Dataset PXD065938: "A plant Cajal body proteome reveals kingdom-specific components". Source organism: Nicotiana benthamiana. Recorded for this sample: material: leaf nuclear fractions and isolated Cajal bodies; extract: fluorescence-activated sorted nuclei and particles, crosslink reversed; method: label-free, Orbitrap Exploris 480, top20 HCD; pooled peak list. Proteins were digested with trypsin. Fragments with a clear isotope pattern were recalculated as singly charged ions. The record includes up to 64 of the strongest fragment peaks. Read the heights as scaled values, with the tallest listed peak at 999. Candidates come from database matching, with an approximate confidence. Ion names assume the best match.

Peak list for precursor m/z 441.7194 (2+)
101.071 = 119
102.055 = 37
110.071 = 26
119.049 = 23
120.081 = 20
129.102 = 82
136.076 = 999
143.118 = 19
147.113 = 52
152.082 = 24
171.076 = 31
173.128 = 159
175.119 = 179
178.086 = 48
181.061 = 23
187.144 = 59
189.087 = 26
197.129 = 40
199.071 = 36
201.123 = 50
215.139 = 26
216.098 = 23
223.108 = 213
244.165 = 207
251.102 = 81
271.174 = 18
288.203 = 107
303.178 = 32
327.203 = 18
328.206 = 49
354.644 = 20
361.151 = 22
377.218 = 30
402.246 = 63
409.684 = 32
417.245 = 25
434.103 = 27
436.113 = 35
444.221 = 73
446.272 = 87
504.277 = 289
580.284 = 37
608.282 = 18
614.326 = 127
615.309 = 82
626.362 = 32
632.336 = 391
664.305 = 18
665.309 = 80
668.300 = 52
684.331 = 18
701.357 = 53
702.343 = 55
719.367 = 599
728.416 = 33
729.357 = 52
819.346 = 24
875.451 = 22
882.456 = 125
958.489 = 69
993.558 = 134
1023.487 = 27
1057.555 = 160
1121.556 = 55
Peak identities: 175.119 is y1, 288.203 is y2, 417.245 is y3, 504.277 is y4, 632.336 is y5, 719.367 is y6, 251.102 is b2, 271.174 is y2-17, 614.326 is y5-18, 615.309 is y5-17, 701.357 is y6-18, 702.343 is y6-17, 361.151 is b3-18, 223.108 is a2, 216.098 is internal SQ, 101.071 is Imm-Q, 102.055 is Imm-E, 136.076 is Imm-Y
Candidate peptides:
  YSQSEIR (99%)
Modified residues: none
Chemical formula: C37H59N11O14
Calculated mass: 881.4243 Da
Share of listed intensity explained: 59%
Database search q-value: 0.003
Stretches of unproven order: none